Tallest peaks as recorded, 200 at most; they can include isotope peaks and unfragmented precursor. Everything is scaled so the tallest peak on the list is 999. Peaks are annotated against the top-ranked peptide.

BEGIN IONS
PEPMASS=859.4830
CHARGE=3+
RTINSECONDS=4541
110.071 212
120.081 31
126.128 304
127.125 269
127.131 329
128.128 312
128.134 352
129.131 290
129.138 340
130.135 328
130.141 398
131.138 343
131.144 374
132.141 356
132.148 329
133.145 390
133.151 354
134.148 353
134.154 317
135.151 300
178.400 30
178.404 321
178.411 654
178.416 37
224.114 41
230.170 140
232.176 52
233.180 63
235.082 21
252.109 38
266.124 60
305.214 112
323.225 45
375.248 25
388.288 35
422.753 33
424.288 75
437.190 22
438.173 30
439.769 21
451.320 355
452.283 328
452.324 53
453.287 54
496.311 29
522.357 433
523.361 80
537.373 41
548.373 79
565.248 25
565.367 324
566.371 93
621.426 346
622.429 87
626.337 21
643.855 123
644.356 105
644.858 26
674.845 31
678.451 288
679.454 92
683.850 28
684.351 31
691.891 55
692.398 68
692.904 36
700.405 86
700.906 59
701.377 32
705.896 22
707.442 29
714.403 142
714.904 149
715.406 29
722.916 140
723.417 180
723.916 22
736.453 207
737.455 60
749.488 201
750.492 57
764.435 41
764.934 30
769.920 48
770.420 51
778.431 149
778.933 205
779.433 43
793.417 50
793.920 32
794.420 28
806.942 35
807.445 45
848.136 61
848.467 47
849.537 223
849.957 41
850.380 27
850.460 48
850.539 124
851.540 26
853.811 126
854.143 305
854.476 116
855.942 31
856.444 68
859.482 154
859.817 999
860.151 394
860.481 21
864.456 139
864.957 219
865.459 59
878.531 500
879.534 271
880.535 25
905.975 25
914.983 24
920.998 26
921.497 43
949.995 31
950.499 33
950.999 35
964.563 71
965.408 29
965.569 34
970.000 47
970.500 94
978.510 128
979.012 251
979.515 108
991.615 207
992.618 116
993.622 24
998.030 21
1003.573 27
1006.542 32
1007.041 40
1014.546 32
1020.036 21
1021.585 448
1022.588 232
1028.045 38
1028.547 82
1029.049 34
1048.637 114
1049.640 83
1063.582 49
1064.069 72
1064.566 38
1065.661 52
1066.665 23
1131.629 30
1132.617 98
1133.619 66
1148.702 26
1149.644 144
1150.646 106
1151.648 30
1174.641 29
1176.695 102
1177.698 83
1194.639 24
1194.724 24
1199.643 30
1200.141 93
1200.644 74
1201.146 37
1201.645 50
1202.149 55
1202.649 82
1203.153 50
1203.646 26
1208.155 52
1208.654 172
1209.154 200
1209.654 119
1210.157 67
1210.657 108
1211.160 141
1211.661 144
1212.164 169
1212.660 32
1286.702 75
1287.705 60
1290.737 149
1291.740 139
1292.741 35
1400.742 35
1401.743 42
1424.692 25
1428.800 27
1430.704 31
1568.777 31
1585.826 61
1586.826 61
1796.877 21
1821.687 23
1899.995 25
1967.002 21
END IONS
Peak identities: 451.320 [y1 +K(tmtpro)], 522.357 [y2 +A], 621.426 [y3 +V], 736.453 [y4 +D], 849.537 [y5 +L], 964.563 [y6 +D], 1021.585 [y7 +G], 1149.644 [y8 +Q], 1286.702 [y9 +H], 643.855 [y9^2], 1400.742 [y10 +N], 1585.826 [y12 +GQ], 793.417 [y12^2], 849.957 [y13^2 +I], 949.995 [y15^2 +AE], 1006.542 [y16^2 +I], 452.283 [b1 +(tmtpro)-F], 565.367 [b2 +I], 678.451 [b3 +I], 749.488 [b4 +A], 878.531 [b5 +E], 991.615 [b6 +I], 1048.637 [b7 +G], 1176.695 [b8 +Q], 1290.737 [b9 +N], 714.403 [b10^2 +H], 778.431 [b11^2 +Q], 806.942 [b12^2 +G], 864.456 [b13^2 +D], 920.998 [b14^2 +L], 978.510 [b15^2 +D], 1028.045 [b16^2 +V], 1003.573 [y7-H2O], 1131.629 [y8-H2O], 1132.617 [y8-NH3], 905.975 [y14-NH3^2], 998.030 [y16-NH3^2], 705.896 [b10-NH3^2], 769.920 [b11-NH3^2], 855.942 [b13-NH3^2], 970.000 [b15-NH3^2], 424.288 [a1], 537.373 [a2], 850.539 [a5], 1148.702 [a8], 853.811 [parent-NH3^3], 859.482 [parent^3], 224.114 [int(NH-CO)], 252.109 [int(NH)], 266.124 [int(HQ)], 437.190 [int(GQNH)], 438.173 [int(HQGD)], 110.071 [Imm-H], 120.081 [Imm-F], 305.214 [whole tag], 126.128 [tag reporter], 127.125 [tag reporter], 127.131 [tag reporter], 128.128 [tag reporter], 128.134 [tag reporter], 129.131 [tag reporter], 129.138 [tag reporter], 130.135 [tag reporter], 130.141 [tag reporter], 131.138 [tag reporter], 131.144 [tag reporter], 132.141 [tag reporter], 132.148 [tag reporter], 133.145 [tag reporter], 133.151 [tag reporter], 134.148 [tag reporter], 134.154 [tag reporter], 135.151 [tag reporter], 452.324 [y1 isotope], 453.287 [b1 isotope], 523.361 [y2 isotope], 566.371 [b2 isotope], 622.429 [y3 isotope], 644.356 [y9^2 isotope], 644.858 [y9^2 2nd isotope], 679.454 [b3 isotope], 714.904 [b10^2 isotope], 715.406 [b10^2 2nd isotope], 737.455 [y4 isotope], 750.492 [b4 isotope], 770.420 [b11-NH3^2 isotope], 778.933 [b11^2 isotope], 779.433 [b11^2 2nd isotope], 793.920 [y12^2 isotope], 794.420 [y12^2 2nd isotope], 807.445 [b12^2 isotope], 850.460 [y13^2 isotope], 851.540 [a5 isotope], 854.143 [parent-NH3^3 isotope], 854.476 [parent-NH3^3 2nd isotope], 864.957 [b13^2 isotope], 865.459 [b13^2 2nd isotope], 879.534 [b5 isotope], 880.535 [b5 2nd isotope], 921.497 [b14^2 isotope], 950.499 [y15^2 isotope], 950.999 [y15^2 2nd isotope], 965.569 [y6 isotope], 970.500 [b15-NH3^2 isotope], 979.012 [b15^2 isotope], 979.515 [b15^2 2nd isotope], 992.618 [b6 isotope], 993.622 [b6 2nd isotope], 1007.041 [y16^2 isotope], 1022.588 [y7 isotope], 1028.547 [b16^2 isotope], 1029.049 [b16^2 2nd isotope], 1049.640 [b7 isotope], 1133.619 [y8-NH3 isotope], 1150.646 [y8 isotope], 1151.648 [y8 2nd isotope], 1177.698 [b8 isotope], 1287.705 [y9 isotope], 1291.740 [b9 isotope], 1292.741 [b9 2nd isotope], 1401.743 [y10 isotope], 1586.826 [y12 isotope]
ID: (tmtpro)-FIIAEIGQNHQGDLDVAK(tmtpro) (confidence 0.99)
Mods: a TMTpro tag on the N-terminus and a TMTpro tag on K18 | Calculated monoisotopic mass: 2575.4255 Da | Bonds covered: 17 of 17 | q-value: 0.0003 | Taxon: Homo sapiens | Observed mass: 2575.427 Da | Termini: one end was not made by the enzyme

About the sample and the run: The sample was prepared from Homo sapiens. Recorded for this sample: strain: HCT116; material: cell lysate; extract: soluble fraction after 48-58 °C heat gradient; multiplexed treatments: water control, O-acetyl-ADP-ribose, ADP-ribose, nicotinamide, NAD, AMP (1 mM each). Proteolytic enzyme: trypsin. MS2 spectra: HCD, acquired on Orbitrap Fusion Lumos.